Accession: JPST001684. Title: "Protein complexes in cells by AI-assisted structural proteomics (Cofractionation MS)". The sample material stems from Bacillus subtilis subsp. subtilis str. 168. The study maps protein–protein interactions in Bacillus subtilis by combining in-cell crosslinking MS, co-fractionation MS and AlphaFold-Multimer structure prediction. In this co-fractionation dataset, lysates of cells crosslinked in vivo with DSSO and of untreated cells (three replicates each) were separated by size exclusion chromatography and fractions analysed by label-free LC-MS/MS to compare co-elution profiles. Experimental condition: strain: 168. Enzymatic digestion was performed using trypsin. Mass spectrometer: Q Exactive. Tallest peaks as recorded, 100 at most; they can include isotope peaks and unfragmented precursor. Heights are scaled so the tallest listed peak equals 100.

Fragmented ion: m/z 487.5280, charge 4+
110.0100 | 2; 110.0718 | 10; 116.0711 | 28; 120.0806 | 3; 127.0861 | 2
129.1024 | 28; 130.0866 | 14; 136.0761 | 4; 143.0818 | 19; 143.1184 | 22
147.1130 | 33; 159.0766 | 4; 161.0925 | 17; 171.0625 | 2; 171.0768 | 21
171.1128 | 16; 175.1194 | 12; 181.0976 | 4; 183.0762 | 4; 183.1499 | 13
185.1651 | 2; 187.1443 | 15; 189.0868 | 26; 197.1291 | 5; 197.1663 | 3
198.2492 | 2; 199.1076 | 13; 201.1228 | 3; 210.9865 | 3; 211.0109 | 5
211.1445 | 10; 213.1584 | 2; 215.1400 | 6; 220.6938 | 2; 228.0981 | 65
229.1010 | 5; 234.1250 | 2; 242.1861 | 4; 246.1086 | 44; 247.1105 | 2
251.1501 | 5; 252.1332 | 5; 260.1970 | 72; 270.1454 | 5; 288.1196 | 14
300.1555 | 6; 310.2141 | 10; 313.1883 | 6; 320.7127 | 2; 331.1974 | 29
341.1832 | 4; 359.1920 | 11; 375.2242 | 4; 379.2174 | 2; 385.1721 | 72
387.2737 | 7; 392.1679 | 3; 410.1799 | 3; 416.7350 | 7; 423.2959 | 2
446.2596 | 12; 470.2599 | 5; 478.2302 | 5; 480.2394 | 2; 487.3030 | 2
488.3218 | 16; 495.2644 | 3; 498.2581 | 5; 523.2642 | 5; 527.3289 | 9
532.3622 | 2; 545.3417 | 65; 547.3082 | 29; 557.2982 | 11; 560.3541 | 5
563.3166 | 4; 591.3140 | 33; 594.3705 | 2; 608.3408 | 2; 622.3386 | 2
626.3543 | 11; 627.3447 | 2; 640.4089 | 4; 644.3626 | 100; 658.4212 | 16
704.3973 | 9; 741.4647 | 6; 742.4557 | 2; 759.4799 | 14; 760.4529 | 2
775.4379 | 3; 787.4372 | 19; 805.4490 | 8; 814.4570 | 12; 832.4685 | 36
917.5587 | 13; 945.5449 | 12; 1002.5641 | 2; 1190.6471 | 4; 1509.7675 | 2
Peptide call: STGLPLVLHGGTGIPTADIK, confident
Chemical formula: C87H147N23O27 | Monoisotopic mass: 1946.0837 Da | Explained intensity: 62% | Cleavages seen: 11 of 19 | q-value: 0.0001 | Organism: Bacillus subtilis | Measured neutral mass: 1946.083 Da
Annotation: 644.36 y6, 260.20 y2, 385.17 int PTAD, 228.10 b3-H2O, 246.11 b3, 147.11 y1, 547.31 y5, 331.20 a4, 129.10 y1-H2O, 189.09 b2, 143.12 int GL-CO, 171.08 b2-H2O, 161.09 a2, 171.11 int GL, 130.09 y1-NH3, 288.12 int TAD, 183.15 int LP-CO, 199.11 int PT, 446.26 y4, 814.46 y8, 626.35 y6-H2O, 359.19 b4, 211.14 int LP, 110.07 imm H, 310.21 int PLV, 300.16 int ADI, 498.26 int PTADI, 229.10 b3-H2O 13C, 270.15 int PTA, 560.35 int PLVLH, 252.13 int PTA-H2O, 251.15 int LH, 242.19 y2-H2O, 1190.65 b13, 159.08 int TG, 181.10 int PT-H2O, 341.18 b4-H2O, 375.22 y3, 213.16 int LV, 185.17 int LV-CO, 423.30 int LPLV, 247.11 b3 13C